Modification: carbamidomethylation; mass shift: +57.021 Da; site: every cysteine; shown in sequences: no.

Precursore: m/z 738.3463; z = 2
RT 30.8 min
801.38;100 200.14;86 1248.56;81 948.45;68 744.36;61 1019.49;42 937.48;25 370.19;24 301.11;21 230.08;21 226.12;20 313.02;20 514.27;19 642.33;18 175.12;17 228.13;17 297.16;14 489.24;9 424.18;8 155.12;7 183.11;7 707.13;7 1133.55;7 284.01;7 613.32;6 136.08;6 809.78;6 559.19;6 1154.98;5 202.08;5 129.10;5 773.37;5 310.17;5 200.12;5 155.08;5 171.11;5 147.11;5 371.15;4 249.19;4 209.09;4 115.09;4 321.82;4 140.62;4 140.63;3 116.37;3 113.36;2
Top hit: NIN(deam)NAFGPGTANER 85% or NINN(deam)AFGPGTANER 15%
Localization is not certain.
Mods: deamidation on N3
Molecular formula: C61H94N20O23
Theoretical neutral mass: 1474.6801 Da
Mass error: -1.4 ppm
Share of listed intensity explained: 67%
Bonds covered: 8 of 13
Organism: Homo sapiens
Precursor neutral mass: 1474.678 Da
Fragment ions (top candidate): 155.08 = internal GP, 175.12 = y1, 200.14 = a2, 202.08 = internal N(deam)N-CO, 228.13 = b2, 230.08 = internal N(deam)N, 301.11 = internal N(deam)NA, 489.24 = y4, 744.36 = y7, 801.38 = y8, 948.45 = y9, 1019.49 = y10, 1133.55 = y11, 1248.56 = y12

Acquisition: The sample material stems from Homo sapiens. Digestion protease: trypsin. MS/MS fragmentation: HCD.